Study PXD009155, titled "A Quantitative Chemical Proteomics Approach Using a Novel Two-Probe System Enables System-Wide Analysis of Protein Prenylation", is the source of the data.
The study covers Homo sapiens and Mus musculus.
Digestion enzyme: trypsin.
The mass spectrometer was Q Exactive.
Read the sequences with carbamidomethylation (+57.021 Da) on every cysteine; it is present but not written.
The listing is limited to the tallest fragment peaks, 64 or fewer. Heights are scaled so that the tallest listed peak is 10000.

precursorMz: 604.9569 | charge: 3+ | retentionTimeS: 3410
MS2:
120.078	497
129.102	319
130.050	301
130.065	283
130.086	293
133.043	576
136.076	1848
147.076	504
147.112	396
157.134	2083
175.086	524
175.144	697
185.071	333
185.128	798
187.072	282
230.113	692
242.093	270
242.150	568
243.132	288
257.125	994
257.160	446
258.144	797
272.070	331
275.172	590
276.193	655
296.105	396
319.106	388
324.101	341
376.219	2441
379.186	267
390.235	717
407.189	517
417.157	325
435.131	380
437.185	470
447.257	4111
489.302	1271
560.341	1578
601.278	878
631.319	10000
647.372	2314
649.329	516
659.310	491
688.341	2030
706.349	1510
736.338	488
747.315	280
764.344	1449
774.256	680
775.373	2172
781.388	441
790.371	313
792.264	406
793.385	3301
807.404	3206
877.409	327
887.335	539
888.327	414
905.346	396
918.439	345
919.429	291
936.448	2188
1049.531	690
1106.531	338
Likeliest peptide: AIGAQCYLECSALTQK
Confidence: very high, 99%
Modifications: only the fixed ones
Mass error: -3.2 ppm
Intensity explained: 44%
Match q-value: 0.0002
Order not shown by the fragments: A1-I2, A4-C6
Peak labels:
y1 147.112
y2 275.172
y3 376.219
y4 489.302
y5 560.341
y6 647.372
y7 807.404
y8 936.448
y9 1049.531
b2 185.128
b3 242.150
b6 601.278
b7 764.344
y1-H2O 129.102
y1-NH3 130.086
y2-H2O 257.160
y2-NH3 258.144
y7-NH3 790.371
y8-H2O 918.439
y8-NH3 919.429
b7-NH3 747.315
a2 157.134
internal GAQ 257.125
internal CSA 319.106
internal GAQC 417.157
internal CYL 437.185
immonium C(cam) 133.043
immonium Y 136.076